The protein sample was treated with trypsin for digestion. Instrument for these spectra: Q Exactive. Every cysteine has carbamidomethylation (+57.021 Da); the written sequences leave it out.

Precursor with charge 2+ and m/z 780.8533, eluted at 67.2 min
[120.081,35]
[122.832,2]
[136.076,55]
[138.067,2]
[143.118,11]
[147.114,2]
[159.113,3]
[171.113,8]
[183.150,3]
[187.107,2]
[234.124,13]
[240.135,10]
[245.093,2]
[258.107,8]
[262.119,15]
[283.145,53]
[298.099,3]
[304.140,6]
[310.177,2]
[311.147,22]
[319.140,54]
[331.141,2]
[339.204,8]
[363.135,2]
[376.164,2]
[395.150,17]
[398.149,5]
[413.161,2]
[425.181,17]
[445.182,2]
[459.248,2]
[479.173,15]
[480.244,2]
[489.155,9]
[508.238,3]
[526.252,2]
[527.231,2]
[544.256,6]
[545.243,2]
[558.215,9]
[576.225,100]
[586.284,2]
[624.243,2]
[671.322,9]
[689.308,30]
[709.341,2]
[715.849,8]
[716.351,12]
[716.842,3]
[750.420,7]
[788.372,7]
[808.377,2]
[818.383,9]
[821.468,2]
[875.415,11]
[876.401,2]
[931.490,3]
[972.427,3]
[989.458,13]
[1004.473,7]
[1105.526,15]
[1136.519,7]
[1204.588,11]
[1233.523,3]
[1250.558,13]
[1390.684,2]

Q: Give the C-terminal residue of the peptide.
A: Residue: tyrosine (Y).

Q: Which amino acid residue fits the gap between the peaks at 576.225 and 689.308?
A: The spacing comes out at 113.083. That corresponds to leucine or isoleucine (L/I), residue mass 113.084.

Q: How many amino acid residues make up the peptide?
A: 12 residues.

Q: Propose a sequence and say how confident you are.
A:
- YFNFNSVLPCHY	99%

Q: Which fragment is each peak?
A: {"y2": 319.14, "y3": 479.17, "y4": 576.23, "y5": 689.31, "y6": 788.37, "y7": 875.42, "y8": 989.46, "y9": 1136.52, "y10": 1250.56, "b3": 425.18, "y4-H2O": 558.22, "y8-NH3": 972.43, "y10-NH3": 1233.52, "a2": 283.15, "internal-SV-CO": 159.11, "internal-SV": 187.11, "internal-FN-CO": 234.12, "internal-FN": 262.12, "internal-CH": 298.10, "internal-NFN": 376.16, "internal-PCH": 395.15, "imm F": 120.08, "imm Y": 136.08}